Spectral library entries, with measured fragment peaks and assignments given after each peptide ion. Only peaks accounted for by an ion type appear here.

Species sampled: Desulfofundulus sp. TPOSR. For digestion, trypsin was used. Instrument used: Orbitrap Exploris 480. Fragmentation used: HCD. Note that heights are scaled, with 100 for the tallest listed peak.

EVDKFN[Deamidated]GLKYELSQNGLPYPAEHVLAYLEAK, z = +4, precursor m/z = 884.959
mz 110.072 intens 18 (imm H)
mz 129.103 intens 43 (y1-H2O)
mz 136.076 intens 11 (imm Y)
mz 147.113 intens 12 (y1)
mz 201.124 intens 25 (a2)
mz 218.151 intens 33 (y2)
mz 233.129 intens 18 (internal PY-CO)
mz 244.130 intens 14 (internal DK)
mz 261.124 intens 13 (internal PY)
mz 285.157 intens 7 (internal NGL)
mz 293.115 intens 7 (internal YE)
mz 298.142 intens 10 (internal PAE)
mz 347.194 intens 7 (y3)
mz 472.248 intens 9 (b4)
mz 522.300 intens 15 (y9^2)
mz 534.286 intens 11 (y14^3)
mz 601.300 intens 7 (b5-H2O)
mz 608.634 intens 7 (b16^3)
mz 619.309 intens 9 (b5)
mz 623.342 intens 9 (y5)
mz 662.826 intens 9 (b11^2)
mz 670.866 intens 91 (y12^2)
mz 694.380 intens 13 (y6)
mz 716.326 intens 7 (b6-H2O)
mz 719.372 intens 8 (b12^2)
mz 734.337 intens 13 (b6)
mz 752.397 intens 8 (y13^2)
mz 800.925 intens 100 (y14^2)
mz 807.464 intens 38 (y7)
mz 857.465 intens 10 (y15^2)
mz 876.451 intens 15 (a8)
mz 880.460 intens 13 (prec-H2O^4)
mz 880.707 intens 36 (prec-NH3^4)
mz 880.955 intens 45 (prec-NH3^4+i)
mz 903.448 intens 10 (b16-H2O^2)
mz 904.446 intens 28 (b8)
mz 906.535 intens 21 (y8)
mz 912.451 intens 19 (b16^2)
mz 943.000 intens 14 (y17^2)
mz 959.987 intens 8 (b17-H2O^2)
mz 960.483 intens 15 (b17-NH3^2)
mz 968.989 intens 24 (b17^2)
mz 998.521 intens 9 (y18-NH3^2)
mz 1032.538 intens 8 (b9)
mz 1033.541 intens 10 (b9+i)
mz 1043.594 intens 16 (y9)
mz 1050.552 intens 15 (y19^2)
mz 1099.059 intens 9 (b19^2)
mz 1172.627 intens 11 (y10)
mz 1243.680 intens 7 (y11)
mz 1340.725 intens 40 (y12)
mz 1600.847 intens 27 (y14)
Confidence: almost certain

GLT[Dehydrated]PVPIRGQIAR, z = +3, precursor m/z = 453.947
mz 112.087 intens 1 (imm R-NH3)
mz 143.119 intens 5 (a2)
mz 153.103 intens 10 (b2-H2O)
mz 158.094 intens 1 (y1-NH3)
mz 169.134 intens 8 (internal LT[Dehydrated]-CO)
mz 171.114 intens 1 (b2)
mz 175.119 intens 8 (y1)
mz 181.098 intens 15 (internal T[Dehydrated]P)
mz 183.149 intens 2 (internal PI-CO)
mz 197.129 intens 3 (internal LT[Dehydrated])
mz 211.144 intens 1 (internal PI)
mz 246.157 intens 2 (y2)
mz 280.167 intens 6 (internal T[Dehydrated]PV)
mz 323.208 intens 2 (a4)
mz 350.716 intens 2 (y6^2)
mz 351.206 intens 1 (b4)
mz 359.241 intens 1 (y3)
mz 369.568 intens 3 (y10^3)
mz 397.245 intens 18 (y11^3)
mz 407.257 intens 3 (y7^2)
mz 434.940 intens 5 (y12^3)
mz 447.271 intens 9 (y8-NH3^2)
mz 450.274 intens 3 (b5)
mz 455.785 intens 100 (y8^2)
mz 496.807 intens 1 (y9-NH3^2)
mz 501.303 intens 1 (b10^2)
mz 505.319 intens 36 (y9^2)
mz 544.324 intens 4 (y5)
mz 553.845 intens 59 (y10^2)
mz 595.364 intens 3 (y11^2)
mz 651.910 intens 1 (y12^2)
mz 683.392 intens 2 (y6-NH3)
mz 893.538 intens 4 (y8-NH3)
Confidence: highly likely

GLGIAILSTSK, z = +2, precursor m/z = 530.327
mz 129.103 intens 18 (y1-H2O)
mz 130.087 intens 4 (y1-NH3)
mz 143.118 intens 95 (a2)
mz 147.113 intens 9 (y1)
mz 157.134 intens 3 (internal IA-CO)
mz 171.114 intens 31 (b2)
mz 185.129 intens 6 (internal IA)
mz 228.135 intens 34 (b3)
mz 234.146 intens 7 (y2)
mz 242.152 intens 8 (internal GIA)
mz 298.216 intens 4 (internal IAI)
mz 313.225 intens 19 (a4)
mz 335.192 intens 9 (y3)
mz 341.219 intens 4 (b4)
mz 355.237 intens 6 (internal LGIA)
mz 384.263 intens 9 (a5)
mz 412.259 intens 3 (b5)
mz 422.226 intens 23 (y4)
mz 521.321 intens 17 (prec-H2O^2)
mz 535.311 intens 33 (y5)
mz 648.394 intens 29 (y6)
mz 701.419 intens 5 (y7-H2O)
mz 719.433 intens 100 (y7)
mz 832.520 intens 8 (y8)
mz 889.539 intens 56 (y9)
Confidence: almost certain